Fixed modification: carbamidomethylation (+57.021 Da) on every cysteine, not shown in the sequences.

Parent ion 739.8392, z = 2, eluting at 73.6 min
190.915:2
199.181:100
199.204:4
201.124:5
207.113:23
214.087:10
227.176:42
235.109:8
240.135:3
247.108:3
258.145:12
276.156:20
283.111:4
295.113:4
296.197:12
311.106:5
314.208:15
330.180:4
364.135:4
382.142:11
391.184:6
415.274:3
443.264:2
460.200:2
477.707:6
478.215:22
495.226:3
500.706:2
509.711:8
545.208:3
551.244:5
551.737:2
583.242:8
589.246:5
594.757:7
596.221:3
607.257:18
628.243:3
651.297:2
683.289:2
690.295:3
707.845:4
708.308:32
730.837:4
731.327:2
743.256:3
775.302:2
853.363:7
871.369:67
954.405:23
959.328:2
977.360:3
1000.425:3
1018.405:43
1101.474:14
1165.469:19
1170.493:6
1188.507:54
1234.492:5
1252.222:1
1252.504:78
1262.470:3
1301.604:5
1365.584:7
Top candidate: LLSFM[Oxidation]YTESDEK [confident]
Mods: oxidation on M5 | Elemental formula: C65H99N13O24S | Explained intensity: 91% | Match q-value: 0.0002
Labelled peaks:
| m/z | ion |
|---|---|
| 199.181 | a2 |
| 201.124 | int LS |
| 207.113 | int SF-CO |
| 227.176 | b2 |
| 235.109 | int SF |
| 258.145 | y2-H2O |
| 276.156 | y2 |
| 283.111 | int M[Oxidation]Y-CO |
| 295.113 | int FM[Oxidation] |
| 296.197 | b3-H2O |
| 311.106 | int M[Oxidation]Y |
| 314.208 | b3 |
| 364.135 | int SFM[Oxidation]-H2O |
| 382.142 | int SFM[Oxidation] |
| 391.184 | y3 |
| 443.264 | b4-H2O |
| 460.200 | y4-H2O |
| 477.707 | y8-CH4SO²⁺ |
| 478.215 | y4 |
| 495.226 | int LSFM[Oxidation] |
| 500.706 | y8-H2O²⁺ |
| 509.711 | y8²⁺ |
| 545.208 | int SFM[Oxidation]Y |
| 551.244 | y9-CH4SO²⁺ |
| 583.242 | y9²⁺ |
| 589.246 | y5-H2O |
| 607.257 | y5 |
| 690.295 | y6-H2O |
| 707.845 | precursor-CH4SO²⁺ |
| 708.308 | y6 |
| 730.837 | precursor-H2O²⁺ |
| 731.327 | precursor-NH3²⁺ |
| 853.363 | y7-H2O |
| 871.369 | y7 |
| 954.405 | y8-CH4SO |
| 1018.405 | y8 |
| 1101.474 | y9-CH4SO |
| 1165.469 | y9 |
| 1188.507 | y10-CH4SO |
| 1234.492 | y10-H2O |
| 1252.504 | y10 |
| 1365.584 | y11 |

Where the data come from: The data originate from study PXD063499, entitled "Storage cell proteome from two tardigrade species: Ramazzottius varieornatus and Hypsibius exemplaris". Species listed for the study: Ramazzottius varieornatus and Hypsibius exemplaris. Sample conditions: material: storage cells; treatment: starved 48 h. Enzymatic digestion was performed using trypsin. Spectra were acquired by HCD fragmentation; the instrument was Orbitrap Exploris 480.